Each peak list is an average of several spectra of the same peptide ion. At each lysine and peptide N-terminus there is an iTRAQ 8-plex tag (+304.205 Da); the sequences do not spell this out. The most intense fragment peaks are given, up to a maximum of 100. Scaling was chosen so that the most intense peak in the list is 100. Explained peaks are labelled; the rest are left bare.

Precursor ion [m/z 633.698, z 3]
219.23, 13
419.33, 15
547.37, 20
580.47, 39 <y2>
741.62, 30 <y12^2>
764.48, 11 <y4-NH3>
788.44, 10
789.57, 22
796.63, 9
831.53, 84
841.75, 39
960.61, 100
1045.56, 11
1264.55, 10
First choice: LPAGLGGTFSNEK [0.60]

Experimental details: Taxonomy: Arabidopsis thaliana. Fragmentation by CID. The fragment scans are low resolution (about ±0.5 m/z).